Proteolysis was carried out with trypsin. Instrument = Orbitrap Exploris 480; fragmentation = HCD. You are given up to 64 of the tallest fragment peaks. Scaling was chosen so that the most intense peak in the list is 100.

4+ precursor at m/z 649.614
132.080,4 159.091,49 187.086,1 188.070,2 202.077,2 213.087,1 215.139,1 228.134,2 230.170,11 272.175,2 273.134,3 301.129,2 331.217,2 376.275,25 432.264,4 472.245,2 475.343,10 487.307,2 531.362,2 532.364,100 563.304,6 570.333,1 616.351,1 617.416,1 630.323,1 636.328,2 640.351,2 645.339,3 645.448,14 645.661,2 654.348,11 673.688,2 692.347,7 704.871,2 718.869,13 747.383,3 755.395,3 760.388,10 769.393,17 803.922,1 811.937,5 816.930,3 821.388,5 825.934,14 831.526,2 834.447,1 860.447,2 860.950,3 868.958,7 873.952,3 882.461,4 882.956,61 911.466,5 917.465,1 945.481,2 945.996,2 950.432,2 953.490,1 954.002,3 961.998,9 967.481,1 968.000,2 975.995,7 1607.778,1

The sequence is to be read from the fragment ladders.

For the precursor at m/z 649.614 in charge state 4+, the neutral mass is 2594.427 Da.

y series | from C-terminus | start H2O + H+ (19.018):
y1 376.275: +357.257 = K(+229.16)
y2 475.343: +99.068 = V
y3 532.364: +57.021 = G
y4 645.448: +113.084 = L/I
y5 831.526: +186.078 = W
Gap between the last y ion and the whole peptide (MH+): 1763.91 = an unread stretch

From the N-terminus, the b series, with one proton (1.007) as its origin:
b1 331.217: +330.210 = T with the terminal +229.16
b2 432.264: +101.047 = T
b3 563.304: +131.040 = M
b4 692.347: +129.043 = E
b5 821.388: +129.041 = E
b6 950.432: +129.044 = E

b 950.432 plus y 831.526 differs from the neutral mass plus two protons by 814.48 = an unread stretch

The steps fix [TMT6plex]-TTMEEE[814.48]WLGVK[TMT6plex], where a mass stands for residues that they leave open. Any L could be I.

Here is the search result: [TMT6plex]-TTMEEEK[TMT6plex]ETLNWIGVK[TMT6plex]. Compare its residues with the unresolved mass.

814.48: K[TMT6plex]ETLN, 814.475 by calculation
The peptide's calculated mass is 2594.423 Da.

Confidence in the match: 99%
Peak labels: Imm-W 159.091 | TL internal 215.139 | LN internal 228.134 | tag ion 230.170 | NW-CO internal 273.134 | NW internal 301.129 | b1 331.217 | y1 376.275 | b2 432.264 | y2 475.343 | EK[TMT6plex] internal 487.307 | y3 532.364 | b3 563.304 | EEK[TMT6plex] internal 616.351 | b7-H2O(2+) 645.339 | y4 645.448 | b7(2+) 654.348 | b4 692.347 | b8(2+) 718.869 | b9-H2O(2+) 760.388 | b9(2+) 769.393 | b10-H2O(2+) 816.930 | b5 821.388 | b10(2+) 825.934 | y5 831.526 | b11-H2O(2+) 873.952 | b11(2+) 882.956 | b6 950.432 | b12-NH3(2+) 967.481 | b12(2+) 975.995